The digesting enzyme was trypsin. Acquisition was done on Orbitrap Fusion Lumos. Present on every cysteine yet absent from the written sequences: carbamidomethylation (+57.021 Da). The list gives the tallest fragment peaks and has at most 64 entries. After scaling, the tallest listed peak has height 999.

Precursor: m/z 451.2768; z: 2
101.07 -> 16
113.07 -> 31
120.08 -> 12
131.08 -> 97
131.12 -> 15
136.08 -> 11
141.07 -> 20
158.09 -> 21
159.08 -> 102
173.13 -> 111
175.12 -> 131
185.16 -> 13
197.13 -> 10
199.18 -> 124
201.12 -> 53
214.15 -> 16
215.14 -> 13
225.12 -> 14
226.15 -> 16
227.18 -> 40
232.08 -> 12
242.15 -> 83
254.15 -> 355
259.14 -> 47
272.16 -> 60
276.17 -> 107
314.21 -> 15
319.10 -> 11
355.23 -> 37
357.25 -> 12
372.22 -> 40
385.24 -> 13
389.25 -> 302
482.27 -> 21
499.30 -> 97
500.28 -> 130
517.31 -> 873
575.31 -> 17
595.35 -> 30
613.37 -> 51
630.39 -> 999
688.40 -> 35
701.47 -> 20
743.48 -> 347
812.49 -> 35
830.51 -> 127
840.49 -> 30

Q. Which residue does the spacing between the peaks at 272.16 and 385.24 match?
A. Taking the difference yields 113.08, in agreement with leucine or isoleucine (L/I), residue mass 113.08.

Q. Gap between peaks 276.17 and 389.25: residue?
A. The observed gap, 113.08, agrees with the residue mass of leucine or isoleucine (L/I), 113.08.

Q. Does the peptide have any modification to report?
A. No, none.

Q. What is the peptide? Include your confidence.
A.
#1 ASLLQLTR	0.99

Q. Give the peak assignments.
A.
- Imm-Q, 101.07
- a2, 131.08
- b2-H2O, 141.07
- y1-NH3, 158.09
- b2, 159.08
- internal-SL-CO, 173.13
- y1, 175.12
- internal-LT-H2O, 197.13
- internal-LL-CO, 199.18
- internal-SL, 201.12
- internal-LQ-CO, 214.15
- internal-LT, 215.14
- internal-LL, 227.18
- internal-LQ, 242.15
- b3-H2O, 254.15
- y2-NH3, 259.14
- b3, 272.16
- y2, 276.17
- internal-SLL, 314.21
- internal-LLQ, 355.23
- a4, 357.25
- y3-NH3, 372.22
- b4, 385.24
- y3, 389.25
- y4-H2O, 499.30
- y4-NH3, 500.28
- y4, 517.31
- y5-NH3, 613.37
- y5, 630.39
- y6, 743.48
- y7-H2O, 812.49
- y7, 830.51

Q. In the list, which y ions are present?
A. y1, y2, y3, y4, y5, y6 and y7.

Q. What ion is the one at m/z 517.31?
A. m/z 517.31 corresponds to y4, i.e. the last 4 residues (QLTR), charge 1+.

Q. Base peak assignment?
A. The ion observed at m/z 630.39 is y5. It represents the last 5 residues (LQLTR), charge 1+.